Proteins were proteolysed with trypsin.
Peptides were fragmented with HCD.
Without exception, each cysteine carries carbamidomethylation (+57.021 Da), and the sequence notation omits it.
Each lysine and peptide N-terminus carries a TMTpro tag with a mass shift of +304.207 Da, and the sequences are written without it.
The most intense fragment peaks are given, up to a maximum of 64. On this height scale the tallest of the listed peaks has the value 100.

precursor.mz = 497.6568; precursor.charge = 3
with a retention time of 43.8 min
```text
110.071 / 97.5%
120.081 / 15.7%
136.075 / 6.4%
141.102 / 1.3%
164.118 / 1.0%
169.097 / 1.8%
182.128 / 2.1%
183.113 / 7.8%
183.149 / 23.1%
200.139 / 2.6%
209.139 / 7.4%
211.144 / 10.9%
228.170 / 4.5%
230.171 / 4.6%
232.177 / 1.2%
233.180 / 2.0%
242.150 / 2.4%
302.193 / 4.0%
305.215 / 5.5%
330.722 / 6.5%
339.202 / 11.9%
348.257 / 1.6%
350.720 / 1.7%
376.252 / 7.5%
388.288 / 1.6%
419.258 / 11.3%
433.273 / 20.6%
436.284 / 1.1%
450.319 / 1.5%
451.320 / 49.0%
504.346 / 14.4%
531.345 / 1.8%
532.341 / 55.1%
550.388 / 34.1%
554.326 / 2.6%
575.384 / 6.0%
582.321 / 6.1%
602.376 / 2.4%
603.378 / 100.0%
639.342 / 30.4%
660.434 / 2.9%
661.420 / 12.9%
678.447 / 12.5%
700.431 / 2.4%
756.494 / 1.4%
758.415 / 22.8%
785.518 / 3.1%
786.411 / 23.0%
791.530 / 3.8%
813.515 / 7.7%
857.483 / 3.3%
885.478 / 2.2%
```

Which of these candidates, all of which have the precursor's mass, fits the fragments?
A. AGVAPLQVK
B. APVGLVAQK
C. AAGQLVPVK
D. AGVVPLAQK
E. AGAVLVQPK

AGVAPLQVK, labeled A.

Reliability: 0.99
Explained peaks:
| m/z | ion |
|---|---|
| 141.10 | internal AP-CO |
| 169.10 | internal AP |
| 183.15 | internal PL-CO |
| 211.14 | internal PL |
| 242.15 | internal LQ |
| 305.22 | cleaved tag |
| 339.20 | internal PLQ |
| 348.26 | a1 |
| 376.25 | b1 |
| 433.27 | b2 |
| 436.28 | y5-NH3^2 |
| 451.32 | y1 |
| 504.35 | a3 |
| 532.34 | b3 |
| 550.39 | y2 |
| 575.38 | a4 |
| 603.38 | b4 |
| 660.43 | y3-H2O |
| 661.42 | y3-NH3 |
| 678.45 | y3 |
| 700.43 | b5 |
| 785.52 | a6 |
| 791.53 | y4 |
| 813.52 | b6 |